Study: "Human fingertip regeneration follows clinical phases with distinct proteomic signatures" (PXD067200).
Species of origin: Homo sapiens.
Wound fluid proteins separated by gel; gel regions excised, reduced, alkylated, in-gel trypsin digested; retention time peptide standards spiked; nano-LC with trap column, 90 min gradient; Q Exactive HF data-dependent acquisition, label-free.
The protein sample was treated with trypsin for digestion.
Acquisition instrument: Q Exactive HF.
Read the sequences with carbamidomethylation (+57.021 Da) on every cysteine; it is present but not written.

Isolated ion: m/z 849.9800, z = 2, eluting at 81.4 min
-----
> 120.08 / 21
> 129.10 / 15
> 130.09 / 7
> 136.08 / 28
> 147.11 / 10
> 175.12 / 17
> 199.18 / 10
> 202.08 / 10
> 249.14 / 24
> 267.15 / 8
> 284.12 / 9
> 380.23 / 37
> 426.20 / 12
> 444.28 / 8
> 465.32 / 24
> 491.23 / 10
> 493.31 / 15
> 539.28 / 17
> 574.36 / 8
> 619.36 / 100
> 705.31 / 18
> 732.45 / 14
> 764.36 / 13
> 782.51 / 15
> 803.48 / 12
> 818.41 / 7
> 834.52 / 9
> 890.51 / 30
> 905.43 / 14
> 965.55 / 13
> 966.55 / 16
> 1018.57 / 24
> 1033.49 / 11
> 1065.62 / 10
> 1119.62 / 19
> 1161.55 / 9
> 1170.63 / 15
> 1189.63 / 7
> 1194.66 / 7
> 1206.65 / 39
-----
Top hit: IH(+15.99)LISTQSAIPYALR
Confidence: leaning, 75%
Next best: none close
Identified fragments:
* 136.08 = imm(Y)
* 175.12 = y1
* 249.14 = b2-18
* 267.15 = b2
* 380.23 = b3
* 465.32 = a4
* 493.31 = b4
* 619.36 = y5
* 732.45 = y6
* 803.48 = y7
* 890.51 = y8
* 1018.57 = y9
* 1119.62 = y10
* 1189.63 = y11-17
* 1206.65 = y11